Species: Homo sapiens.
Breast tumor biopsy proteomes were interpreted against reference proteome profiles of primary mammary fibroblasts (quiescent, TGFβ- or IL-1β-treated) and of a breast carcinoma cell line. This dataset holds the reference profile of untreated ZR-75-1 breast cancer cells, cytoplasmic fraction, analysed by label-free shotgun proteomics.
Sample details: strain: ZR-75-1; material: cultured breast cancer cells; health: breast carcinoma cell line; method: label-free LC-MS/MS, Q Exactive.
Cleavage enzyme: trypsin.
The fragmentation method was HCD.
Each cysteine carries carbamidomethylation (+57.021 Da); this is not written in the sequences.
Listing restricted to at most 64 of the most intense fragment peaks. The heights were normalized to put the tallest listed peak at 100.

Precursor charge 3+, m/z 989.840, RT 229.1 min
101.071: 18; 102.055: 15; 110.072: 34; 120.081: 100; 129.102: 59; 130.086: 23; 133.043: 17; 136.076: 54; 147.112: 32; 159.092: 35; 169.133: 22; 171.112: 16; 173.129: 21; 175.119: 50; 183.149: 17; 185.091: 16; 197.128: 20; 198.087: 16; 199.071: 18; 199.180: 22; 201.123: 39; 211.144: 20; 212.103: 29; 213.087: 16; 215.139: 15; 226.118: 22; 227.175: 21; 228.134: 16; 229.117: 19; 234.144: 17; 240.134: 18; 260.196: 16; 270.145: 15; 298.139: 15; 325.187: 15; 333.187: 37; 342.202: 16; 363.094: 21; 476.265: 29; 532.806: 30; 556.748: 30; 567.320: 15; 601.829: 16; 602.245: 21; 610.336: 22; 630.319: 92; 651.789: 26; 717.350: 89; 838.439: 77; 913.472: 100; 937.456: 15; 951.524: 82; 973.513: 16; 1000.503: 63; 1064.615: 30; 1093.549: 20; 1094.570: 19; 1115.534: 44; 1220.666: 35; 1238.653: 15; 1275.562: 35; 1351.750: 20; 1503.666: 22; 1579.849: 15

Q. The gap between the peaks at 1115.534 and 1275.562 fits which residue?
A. The match is cysteine (C) with carbamidomethylation: gap 160.028, residue mass 160.031.

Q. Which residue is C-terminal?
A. R (arginine).

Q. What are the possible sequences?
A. RPQLDLDILSSLIDLCDSPVSPAEASR
Assignment confidence: 99%

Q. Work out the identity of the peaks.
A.
Imm-Q	101.071
Imm-E	102.055
Imm-C(cam)	133.043
internal PV-CO	169.133
internal LS-CO	173.129
y1	175.119
internal SP	185.091
internal PV	197.128
internal IL-CO	199.180
internal LS	201.123
internal PQ	226.118
internal IL	227.175
internal LD	229.117
internal PAE	298.139
y3	333.187
internal LDL	342.202
internal CDS	363.094
b8++	476.265
b9++	532.806
b10-H2O++	567.320
y6	630.319
y7	717.350
b7	838.439
y9	913.472
b8	951.524
y10	1000.503
b9	1064.615
y11	1115.534
b11-H2O	1220.666
y12	1275.562
b12	1351.750
y14	1503.666

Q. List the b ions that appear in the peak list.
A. b7, b8, b9 and b12.

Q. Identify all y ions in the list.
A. y1, y3, y6, y7, y9, y10, y11, y12 and y14.

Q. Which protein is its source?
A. Protein FAM110A (FAM110A, Q9BQ89), residues 99 to 125.